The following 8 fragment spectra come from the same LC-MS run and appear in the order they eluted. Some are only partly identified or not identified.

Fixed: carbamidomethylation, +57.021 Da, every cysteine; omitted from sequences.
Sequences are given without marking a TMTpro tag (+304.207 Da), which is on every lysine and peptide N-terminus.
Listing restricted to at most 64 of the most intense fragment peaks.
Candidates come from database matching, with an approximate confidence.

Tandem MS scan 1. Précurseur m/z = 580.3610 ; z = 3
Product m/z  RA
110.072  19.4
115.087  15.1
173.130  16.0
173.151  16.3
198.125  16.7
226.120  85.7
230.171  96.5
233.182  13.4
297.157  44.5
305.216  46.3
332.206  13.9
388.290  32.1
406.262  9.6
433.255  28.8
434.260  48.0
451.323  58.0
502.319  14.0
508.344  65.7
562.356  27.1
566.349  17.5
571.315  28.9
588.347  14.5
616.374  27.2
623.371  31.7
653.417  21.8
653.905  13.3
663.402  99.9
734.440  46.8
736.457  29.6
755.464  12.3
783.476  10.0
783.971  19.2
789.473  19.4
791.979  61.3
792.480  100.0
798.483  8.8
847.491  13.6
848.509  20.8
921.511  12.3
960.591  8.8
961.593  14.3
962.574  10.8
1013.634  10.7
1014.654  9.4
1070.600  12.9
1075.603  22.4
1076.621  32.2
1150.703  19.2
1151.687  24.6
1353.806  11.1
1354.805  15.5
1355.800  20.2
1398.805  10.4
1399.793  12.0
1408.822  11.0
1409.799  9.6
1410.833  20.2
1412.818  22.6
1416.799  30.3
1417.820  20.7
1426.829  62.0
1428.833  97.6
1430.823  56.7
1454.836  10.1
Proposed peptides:
* EHKLDGK [firm]
Matched intensity: 22%
Species: Mus musculus
Annotated peaks:
imm. H	110.07
tag ion	305.22
a1	406.26
b1	434.26
y1	451.32
b3++	502.32
y2	508.34
b2	571.32
b5++	616.37
y3	623.37
y6++	653.42
y4	736.46

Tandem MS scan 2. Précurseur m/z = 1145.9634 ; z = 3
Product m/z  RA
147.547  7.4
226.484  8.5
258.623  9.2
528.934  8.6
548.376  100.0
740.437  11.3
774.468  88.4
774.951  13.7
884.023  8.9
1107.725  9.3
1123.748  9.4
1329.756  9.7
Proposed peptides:
* KELQAEATSSNNPGAPGTNSVPEPK [tentative]
Annotated peaks:
y2	548.38
b8++	740.44
y4	774.47
b9-H2O++	774.95
y10	1329.76

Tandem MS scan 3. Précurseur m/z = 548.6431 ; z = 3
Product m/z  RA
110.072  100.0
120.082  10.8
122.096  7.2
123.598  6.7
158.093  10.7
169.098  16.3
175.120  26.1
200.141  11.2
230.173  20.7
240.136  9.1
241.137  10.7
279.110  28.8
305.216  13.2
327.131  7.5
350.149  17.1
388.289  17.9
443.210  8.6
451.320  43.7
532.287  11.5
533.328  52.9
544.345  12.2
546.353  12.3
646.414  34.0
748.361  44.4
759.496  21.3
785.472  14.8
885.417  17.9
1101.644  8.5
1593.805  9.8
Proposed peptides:
* LDLLHSEQSAAR [firm]
Matched intensity: 56%
Species: Mus musculus
Annotated peaks:
imm. H	110.07
y1-NH3	158.09
y1	175.12
tag ion	305.22
y8++	443.21
y5	532.29
b2	533.33
b3	646.41
y7	748.36
b4	759.50
y8	885.42

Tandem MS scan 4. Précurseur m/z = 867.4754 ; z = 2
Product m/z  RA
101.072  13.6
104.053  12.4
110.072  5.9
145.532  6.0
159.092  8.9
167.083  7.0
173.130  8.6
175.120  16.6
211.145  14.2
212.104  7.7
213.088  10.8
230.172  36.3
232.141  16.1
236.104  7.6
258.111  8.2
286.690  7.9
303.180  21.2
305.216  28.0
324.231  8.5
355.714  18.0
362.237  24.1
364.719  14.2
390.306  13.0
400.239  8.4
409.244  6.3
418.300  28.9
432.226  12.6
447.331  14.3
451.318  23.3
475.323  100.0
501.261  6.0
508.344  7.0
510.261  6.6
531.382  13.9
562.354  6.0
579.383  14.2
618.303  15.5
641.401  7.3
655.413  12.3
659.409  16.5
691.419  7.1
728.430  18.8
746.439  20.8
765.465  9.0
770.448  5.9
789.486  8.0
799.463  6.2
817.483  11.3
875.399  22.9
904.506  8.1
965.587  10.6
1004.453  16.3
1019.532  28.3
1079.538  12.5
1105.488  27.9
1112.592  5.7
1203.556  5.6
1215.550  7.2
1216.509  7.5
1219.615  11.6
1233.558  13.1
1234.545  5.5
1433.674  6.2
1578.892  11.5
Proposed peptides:
* LLCTGDDFGK [good]
Matched intensity: 17%
Species: Mus musculus
Annotated peaks:
tag ion	305.22
a1	390.31
b1	418.30
y1	451.32
y2	508.34
b2	531.38
y3	655.41
b3	691.42
y4	770.45
b7	1079.54
y8	1203.56

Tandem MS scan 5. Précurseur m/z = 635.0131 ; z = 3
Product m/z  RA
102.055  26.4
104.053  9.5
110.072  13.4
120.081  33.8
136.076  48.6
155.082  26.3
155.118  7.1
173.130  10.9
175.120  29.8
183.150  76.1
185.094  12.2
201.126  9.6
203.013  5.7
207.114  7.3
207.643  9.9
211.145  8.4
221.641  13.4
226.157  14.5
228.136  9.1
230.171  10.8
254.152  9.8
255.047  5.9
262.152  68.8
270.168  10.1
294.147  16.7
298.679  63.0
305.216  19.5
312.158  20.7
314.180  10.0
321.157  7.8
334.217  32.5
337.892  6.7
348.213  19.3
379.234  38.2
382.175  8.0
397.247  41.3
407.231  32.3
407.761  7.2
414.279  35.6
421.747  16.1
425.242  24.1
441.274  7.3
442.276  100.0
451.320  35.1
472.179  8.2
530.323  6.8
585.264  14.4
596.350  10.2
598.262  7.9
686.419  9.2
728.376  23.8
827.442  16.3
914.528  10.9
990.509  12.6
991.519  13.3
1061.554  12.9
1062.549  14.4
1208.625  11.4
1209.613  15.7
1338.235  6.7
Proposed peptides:
* HPGVFAYVLNYYR [firm]
Matched intensity: 48%
Annotated peaks:
imm. H	110.07
imm. F	120.08
imm. Y	136.08
PG internal	155.08
y1	175.12
b1++	221.64
LN internal	228.14
PGV internal	254.15
b2++	270.17
b3++	298.68
tag ion	305.22
y2-NH3	321.16
b4++	348.21
FAY internal	382.18
a1	414.28
b5++	421.75
b1	442.28
b3	596.35
y4-NH3	598.26
y5	728.38
y6	827.44
y7	990.51
y7 iso1	991.52
y8	1061.55
y8 iso1	1062.55
y9	1208.63

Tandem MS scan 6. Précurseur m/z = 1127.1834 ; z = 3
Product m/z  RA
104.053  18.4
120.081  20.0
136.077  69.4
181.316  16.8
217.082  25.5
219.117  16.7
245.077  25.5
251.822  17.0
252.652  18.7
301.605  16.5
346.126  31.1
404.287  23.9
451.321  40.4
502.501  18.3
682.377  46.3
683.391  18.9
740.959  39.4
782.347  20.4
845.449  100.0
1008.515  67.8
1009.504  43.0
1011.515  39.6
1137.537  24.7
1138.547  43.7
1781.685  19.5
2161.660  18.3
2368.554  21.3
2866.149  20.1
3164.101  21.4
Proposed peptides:
* VYDYYETDEMAFAEYSSPCSTDK [good]
Matched intensity: 59%
Species: Mus musculus
Annotated peaks:
imm. M	104.05
imm. F	120.08
imm. Y	136.08
TD internal	217.08
DE internal	245.08
ETD internal	346.13
b1	404.29
y1	451.32
b3	682.38
b4	845.45
b5	1008.52
y6	1011.52
b6	1137.54

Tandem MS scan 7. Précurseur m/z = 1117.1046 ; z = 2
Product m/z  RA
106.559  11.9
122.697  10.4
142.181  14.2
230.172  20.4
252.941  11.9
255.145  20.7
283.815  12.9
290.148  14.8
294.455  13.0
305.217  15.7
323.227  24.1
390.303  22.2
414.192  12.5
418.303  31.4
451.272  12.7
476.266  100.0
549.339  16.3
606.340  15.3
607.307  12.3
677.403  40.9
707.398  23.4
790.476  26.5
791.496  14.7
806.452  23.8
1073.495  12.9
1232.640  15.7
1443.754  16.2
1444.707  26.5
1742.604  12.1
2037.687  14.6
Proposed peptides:
* LMQIPDEEGIVIDGFPR [good]
Matched intensity: 40%
Species: Mus musculus
Annotated peaks:
y2-NH3	255.15
tag ion	305.22
a1	390.30
b1	418.30
y4	476.27
b2	549.34
b3	677.40

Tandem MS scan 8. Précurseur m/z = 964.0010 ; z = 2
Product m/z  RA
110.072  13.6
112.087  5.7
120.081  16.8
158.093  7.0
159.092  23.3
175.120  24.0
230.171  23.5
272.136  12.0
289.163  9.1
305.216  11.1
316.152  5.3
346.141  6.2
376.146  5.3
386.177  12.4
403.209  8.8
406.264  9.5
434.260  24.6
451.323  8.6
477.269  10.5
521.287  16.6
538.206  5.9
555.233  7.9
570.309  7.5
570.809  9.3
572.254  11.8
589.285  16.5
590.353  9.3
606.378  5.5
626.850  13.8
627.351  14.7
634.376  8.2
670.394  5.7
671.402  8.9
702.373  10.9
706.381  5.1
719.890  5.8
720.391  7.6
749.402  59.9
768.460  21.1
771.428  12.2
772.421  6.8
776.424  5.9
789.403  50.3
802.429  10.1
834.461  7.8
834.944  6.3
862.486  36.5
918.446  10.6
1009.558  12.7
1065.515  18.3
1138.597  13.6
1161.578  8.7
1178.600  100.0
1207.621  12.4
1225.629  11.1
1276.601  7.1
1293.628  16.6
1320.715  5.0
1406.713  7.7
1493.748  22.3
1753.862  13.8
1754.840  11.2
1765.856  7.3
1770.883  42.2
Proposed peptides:
* ESLDLFESIWNNR [firm]
Matched intensity: 67%
Species: Mus musculus
Annotated peaks:
imm. R-NH3	112.09
imm. F	120.08
y1-NH3	158.09
imm. W	159.09
y1	175.12
y2-NH3	272.14
y2	289.16
tag ion	305.22
SLD internal	316.15
y3-NH3	386.18
y3	403.21
a1	406.26
b1	434.26
b2	521.29
y4-NH3	572.25
y4	589.29
a3	606.38
b3	634.38
y5	702.37
b4	749.40
y6	789.40
b5	862.49
y7	918.45
b6	1009.56
y8	1065.52
b7	1138.60
y9-NH3	1161.58
y9	1178.60
b8-H2O	1207.62
b8	1225.63
y10-NH3	1276.60
y10	1293.63
b9-H2O	1320.72
y11	1406.71
y12	1493.75

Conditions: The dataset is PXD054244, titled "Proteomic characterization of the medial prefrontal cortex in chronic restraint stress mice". In terms of species, the sample is from Mus musculus. Experimental condition: material: medial prefrontal cortex. The proteins had been digested by trypsin. The mass spectrometer used for acquisition was Orbitrap Fusion Lumos.